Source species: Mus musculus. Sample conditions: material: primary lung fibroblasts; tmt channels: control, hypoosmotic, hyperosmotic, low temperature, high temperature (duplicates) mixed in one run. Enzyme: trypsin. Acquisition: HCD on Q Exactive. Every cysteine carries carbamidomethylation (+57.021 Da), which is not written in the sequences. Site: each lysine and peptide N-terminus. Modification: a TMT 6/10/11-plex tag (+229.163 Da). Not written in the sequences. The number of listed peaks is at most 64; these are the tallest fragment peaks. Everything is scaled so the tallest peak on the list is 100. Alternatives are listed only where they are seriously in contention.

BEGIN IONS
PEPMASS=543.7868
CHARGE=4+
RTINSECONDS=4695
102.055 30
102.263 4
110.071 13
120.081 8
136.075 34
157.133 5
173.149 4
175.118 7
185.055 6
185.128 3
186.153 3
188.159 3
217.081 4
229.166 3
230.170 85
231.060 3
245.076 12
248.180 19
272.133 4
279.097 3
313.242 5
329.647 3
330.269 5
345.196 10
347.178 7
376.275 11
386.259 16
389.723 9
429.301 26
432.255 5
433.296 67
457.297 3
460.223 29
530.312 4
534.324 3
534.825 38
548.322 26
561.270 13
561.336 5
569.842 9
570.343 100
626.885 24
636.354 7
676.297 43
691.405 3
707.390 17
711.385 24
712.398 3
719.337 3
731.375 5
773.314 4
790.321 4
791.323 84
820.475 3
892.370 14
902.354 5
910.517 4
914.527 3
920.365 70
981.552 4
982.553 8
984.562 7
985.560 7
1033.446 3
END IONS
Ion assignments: y1 +K = 376.275, y2 +G = 433.296, y3 +D = 548.322, y4 +Y = 711.385, y5++ +K = 534.825, y6++ +A = 570.343, y7++ +I = 626.885, y8++ +E = 691.405, b1 +D = 345.196, b2 +D = 460.223, b3 +T = 561.270, b4 +D = 676.297, b5 +D = 791.323, b6 +E = 920.365, b7 +I = 1033.446, b9++ +AK = 731.375, y3-H2O = 530.312, y6-H2O++ = 561.336, b5-H2O = 773.314, b6-H2O = 902.354, a6 = 892.370, int(IA-CO) = 157.133, int(IA) = 185.128, int(DT) = 217.081, int(DD) = 231.060, int(DE) = 245.076, int(YD) = 279.097, int(AK) = 429.301, int(KYD) = 636.354, int(AKYD) = 707.390, E immonium = 102.055, Y immonium = 136.075, cleaved tag = 230.170
Assignment: DDTDDEIAKYDGK
Confidence in the match: almost certain, 99%
Mods: only the fixed ones; Intensity explained: 81%; Backbone bonds with an ion: 12 of 12; Source protein: Calnexin (Canx, P35564); Position in protein: 92-104; Species: Mus musculus; Observed mass: 2171.118 Da; Order not fixed by the main ion series: none